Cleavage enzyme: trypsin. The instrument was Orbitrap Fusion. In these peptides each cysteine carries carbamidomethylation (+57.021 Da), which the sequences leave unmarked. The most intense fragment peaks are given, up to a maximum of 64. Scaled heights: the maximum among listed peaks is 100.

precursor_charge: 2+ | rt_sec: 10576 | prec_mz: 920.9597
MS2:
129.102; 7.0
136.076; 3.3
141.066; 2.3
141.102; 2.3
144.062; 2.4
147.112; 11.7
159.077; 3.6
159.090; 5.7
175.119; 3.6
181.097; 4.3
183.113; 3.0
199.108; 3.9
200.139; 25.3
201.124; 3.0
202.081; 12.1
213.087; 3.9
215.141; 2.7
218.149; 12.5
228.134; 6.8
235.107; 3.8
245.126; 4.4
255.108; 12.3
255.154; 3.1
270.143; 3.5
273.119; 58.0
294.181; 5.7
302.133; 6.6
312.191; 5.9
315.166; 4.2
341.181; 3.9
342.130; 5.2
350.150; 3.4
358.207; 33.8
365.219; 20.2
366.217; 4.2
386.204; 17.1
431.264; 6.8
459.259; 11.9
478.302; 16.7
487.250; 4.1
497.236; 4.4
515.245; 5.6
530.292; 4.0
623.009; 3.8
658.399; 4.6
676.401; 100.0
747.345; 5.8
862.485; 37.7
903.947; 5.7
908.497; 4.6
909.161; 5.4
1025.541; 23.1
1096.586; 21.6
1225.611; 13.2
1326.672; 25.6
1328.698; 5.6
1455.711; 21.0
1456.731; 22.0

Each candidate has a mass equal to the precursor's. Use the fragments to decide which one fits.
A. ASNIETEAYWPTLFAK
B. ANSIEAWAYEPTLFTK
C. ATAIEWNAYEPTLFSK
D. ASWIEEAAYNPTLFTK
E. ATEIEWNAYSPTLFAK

A. A count of matched b and y ions gives 15 for A, 6 for B, 1 for C, 2 for D and 6 for E.

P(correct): 99%
Peaks accounted for: 676.401 (y6) | 273.119 (b3) | 862.485 (y7) | 358.207 (a4) | 1326.672 (y11) | 200.139 (y2-H2O) | 1025.541 (y8) | 1096.586 (y9) | 1455.711 (y12) | 365.219 (y3) | 386.204 (b4) | 478.302 (y4) | 1225.611 (y10) | 218.149 (y2) | 255.108 (b3-H2O) | 202.081 (int SN) | 459.259 (int PTLF) | 147.112 (y1) | 129.102 (y1-H2O) | 228.134 (int NI) | 302.133 (int TEA) | 312.191 (int PTL) | 159.090 (immonium W) | 294.181 (int PTL-H2O) | 515.245 (b5) | 658.399 (y6-H2O) | 245.126 (a3) | 497.236 (b5-H2O) | 181.097 (int PT-H2O) | 315.166 (int SNI) | 487.250 (a5) | 199.108 (int PT) | 235.107 (int AY) | 159.077 (b2) | 350.150 (int YW) | 136.076 (immonium Y) | 201.124 (y2-NH3) | 215.141 (int TL) | 141.066 (b2-H2O)